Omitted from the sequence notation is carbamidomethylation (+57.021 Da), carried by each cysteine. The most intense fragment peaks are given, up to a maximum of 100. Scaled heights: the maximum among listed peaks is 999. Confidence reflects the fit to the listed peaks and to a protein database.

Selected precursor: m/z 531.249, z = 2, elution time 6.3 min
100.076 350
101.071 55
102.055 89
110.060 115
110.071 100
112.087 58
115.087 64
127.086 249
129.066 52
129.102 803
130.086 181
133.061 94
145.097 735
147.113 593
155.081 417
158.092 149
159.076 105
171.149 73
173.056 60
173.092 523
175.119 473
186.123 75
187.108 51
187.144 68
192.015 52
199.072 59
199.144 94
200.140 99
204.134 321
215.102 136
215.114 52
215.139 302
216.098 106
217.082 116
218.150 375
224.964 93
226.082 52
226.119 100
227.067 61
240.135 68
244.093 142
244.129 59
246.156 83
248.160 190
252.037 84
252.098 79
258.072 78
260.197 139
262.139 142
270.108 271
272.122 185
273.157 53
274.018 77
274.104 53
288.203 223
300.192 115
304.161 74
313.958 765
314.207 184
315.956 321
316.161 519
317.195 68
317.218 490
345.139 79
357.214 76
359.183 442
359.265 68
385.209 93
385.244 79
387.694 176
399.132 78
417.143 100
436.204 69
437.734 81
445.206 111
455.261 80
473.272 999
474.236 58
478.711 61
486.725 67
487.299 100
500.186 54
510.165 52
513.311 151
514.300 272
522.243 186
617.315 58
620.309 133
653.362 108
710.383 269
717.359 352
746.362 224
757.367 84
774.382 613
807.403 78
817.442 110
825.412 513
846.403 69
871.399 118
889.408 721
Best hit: ATDGPM[Oxidation]PQTK
P(correct): 0.99
Alternative assignments: none
Modifications: oxidation on M6; Chemical formula: C43H72N12O17S; Monoisotopic mass: 1060.4859 Da; Share of listed intensity explained: 47%; Backbone bonds with an ion: 7 of 9
Fragment assignments: Imm-Q at 101.07 | y1-H2O+ at 129.10 | y1-NH3+ at 130.09 | a2+ at 145.10 | y1+ at 147.11 | b2-H2O+ at 155.08 | b2+ at 173.09 | y2+ at 248.16 | b3-H2O+ at 270.11 | TDG internal at 274.10 | b4+ at 345.14 | y6++ at 359.18 | y7++ at 387.69 | DGPM[Oxidation] internal at 417.14 | y8-H2O++ at 436.20 | y8++ at 445.21 | y4-H2O+ at 455.26 | y4+ at 473.27 | y9-H2O++ at 486.73 | p-H2O++ at 522.24 | y5+ at 620.31 | y6-CH4SO+ at 653.36 | y7-CH4SO+ at 710.38 | y6+ at 717.36 | y7+ at 774.38 | y8-CH4SO+ at 825.41 | y8-H2O+ at 871.40 | y8+ at 889.41

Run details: Protein cleavage by trypsin. Instrument = Orbitrap Exploris 480; fragmentation = HCD.